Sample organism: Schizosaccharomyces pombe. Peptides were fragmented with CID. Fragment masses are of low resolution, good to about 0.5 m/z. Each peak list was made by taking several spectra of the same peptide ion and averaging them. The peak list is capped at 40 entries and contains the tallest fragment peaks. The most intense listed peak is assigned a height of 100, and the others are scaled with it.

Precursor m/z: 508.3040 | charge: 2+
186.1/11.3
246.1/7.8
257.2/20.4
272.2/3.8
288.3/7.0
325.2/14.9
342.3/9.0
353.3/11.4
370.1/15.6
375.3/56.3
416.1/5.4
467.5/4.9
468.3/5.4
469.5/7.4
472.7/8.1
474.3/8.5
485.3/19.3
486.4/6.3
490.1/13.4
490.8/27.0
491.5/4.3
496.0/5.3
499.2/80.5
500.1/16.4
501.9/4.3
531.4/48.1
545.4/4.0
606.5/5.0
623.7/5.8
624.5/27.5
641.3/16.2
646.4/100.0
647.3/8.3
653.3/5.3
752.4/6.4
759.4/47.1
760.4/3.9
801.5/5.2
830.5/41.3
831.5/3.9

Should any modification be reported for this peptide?
No, there is none to report.

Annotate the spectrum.
288.3 [y2 +LR] | 375.3 [y3 +S] | 531.4 [y4 +R] | 646.4 [y5 +D] | 759.4 [y6 +L] | 257.2 [b2 +KQ] | 485.3 [b4 +LD] | 641.3 [b5 +R] | 353.3 [b3-NH3] | 468.3 [b4-NH3] | 342.3 [a3] | 499.2 [precursor-H2O++] | 486.4 [b4 isotope] | 647.3 [y5 isotope] | 760.4 [y6 isotope]

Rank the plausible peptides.
KQLDRSLR (confidence 98%)